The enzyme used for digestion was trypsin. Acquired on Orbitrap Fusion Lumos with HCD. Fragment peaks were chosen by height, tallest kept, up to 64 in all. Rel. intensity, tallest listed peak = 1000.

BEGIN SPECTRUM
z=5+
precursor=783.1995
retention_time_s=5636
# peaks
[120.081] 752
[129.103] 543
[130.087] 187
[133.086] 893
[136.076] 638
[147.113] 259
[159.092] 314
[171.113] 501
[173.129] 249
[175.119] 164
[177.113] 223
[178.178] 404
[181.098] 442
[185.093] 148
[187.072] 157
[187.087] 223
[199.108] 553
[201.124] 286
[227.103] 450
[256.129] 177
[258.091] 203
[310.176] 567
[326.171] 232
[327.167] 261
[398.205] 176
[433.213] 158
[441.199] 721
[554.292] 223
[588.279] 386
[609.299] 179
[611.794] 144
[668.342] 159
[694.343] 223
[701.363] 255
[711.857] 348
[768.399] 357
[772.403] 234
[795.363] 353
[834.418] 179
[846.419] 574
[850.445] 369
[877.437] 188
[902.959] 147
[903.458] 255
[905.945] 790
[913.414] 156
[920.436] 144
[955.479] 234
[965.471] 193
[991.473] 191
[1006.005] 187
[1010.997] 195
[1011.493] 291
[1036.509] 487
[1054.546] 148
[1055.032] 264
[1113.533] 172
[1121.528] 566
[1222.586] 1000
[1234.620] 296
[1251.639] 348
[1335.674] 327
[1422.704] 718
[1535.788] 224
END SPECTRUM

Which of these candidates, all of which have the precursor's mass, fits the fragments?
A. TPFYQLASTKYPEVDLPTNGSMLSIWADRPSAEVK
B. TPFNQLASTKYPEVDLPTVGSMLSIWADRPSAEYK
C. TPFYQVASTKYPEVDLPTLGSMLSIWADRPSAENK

TPFNQLASTKYPEVDLPTVGSMLSIWADRPSAEYK (B). Per candidate, the matched b and y ions number 2 for A, 25 for B and 2 for C.

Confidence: 99%
Annotation: 120.081 (Imm-F), 129.103 (y_1-H2O), 130.087 (y_1-NH3), 136.076 (Imm-Y), 147.113 (y_1), 159.092 (Imm-W), 171.113 (a_2), 173.129 (TV-CO internal), 181.098 (b_2-H2O), 185.093 (PS internal), 187.072 (AD internal), 199.108 (b_2), 201.124 (TV internal), 227.103 (PE internal), 256.129 (PSA internal), 310.176 (y_2), 326.171 (PEV internal), 441.199 (PEVD internal), 588.279 (b_5), 611.794 (y_10++), 668.342 (y_11++), 694.343 (y_6), 701.363 (b_6), 711.857 (y_12++), 768.399 (y_13++), 772.403 (b_7), 846.419 (b_15++), 850.445 (y_7), 877.437 (y_15++), 902.959 (b_16++), 903.458 (b_16++ M+1), 905.945 (y_16++), 955.479 (y_17++), 965.471 (y_8), 1006.005 (y_18++), 1036.509 (y_9), 1222.586 (y_10), 1234.620 (b_11-NH3), 1251.639 (b_11), 1335.674 (y_11), 1422.704 (y_12), 1535.788 (y_13)